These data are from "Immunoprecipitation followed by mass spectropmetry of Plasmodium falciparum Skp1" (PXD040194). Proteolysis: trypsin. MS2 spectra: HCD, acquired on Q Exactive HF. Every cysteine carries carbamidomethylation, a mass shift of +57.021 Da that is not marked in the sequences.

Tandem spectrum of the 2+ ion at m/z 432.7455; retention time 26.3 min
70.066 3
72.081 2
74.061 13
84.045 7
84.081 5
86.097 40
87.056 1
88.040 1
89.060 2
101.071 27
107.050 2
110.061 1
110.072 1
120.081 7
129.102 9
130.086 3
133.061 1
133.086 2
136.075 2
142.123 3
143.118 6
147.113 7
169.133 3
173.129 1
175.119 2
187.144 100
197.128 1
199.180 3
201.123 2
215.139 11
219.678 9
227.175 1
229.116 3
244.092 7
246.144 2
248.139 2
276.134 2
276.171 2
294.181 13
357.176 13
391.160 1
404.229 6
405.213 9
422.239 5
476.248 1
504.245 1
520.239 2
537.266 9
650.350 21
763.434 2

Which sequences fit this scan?
TLLDQFK (firm, 99%)

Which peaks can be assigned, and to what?
- a2, 187.144
- imm L/I, 86.097
- imm Q, 101.071
- y5, 650.350
- a1, 74.061
- y2, 294.181
- internal-LDQ, 357.176
- b2, 215.139
- y4, 537.266
- y3-NH3, 405.213
- y1-H2O, 129.102
- y1, 147.113
- internal-DQ, 244.092
- imm F, 120.081
- imm Q-NH3, 84.045
- y3-H2O, 404.229
- y3, 422.239
- imm K-NH3, 84.081
- y1-NH3, 130.086
- internal-LL-CO, 199.180
- internal-LD, 229.116
- y2-H2O, 276.171
- internal-QF-CO, 248.139
- y4-NH3, 520.239
- internal-QF, 276.134
- y6, 763.434
- internal-LD-CO, 201.123
- internal-LDQF, 504.245
- internal-LL, 227.175
- internal-DQF, 391.160
- b2-H2O, 197.128
- imm D, 88.040

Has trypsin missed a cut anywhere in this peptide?
No.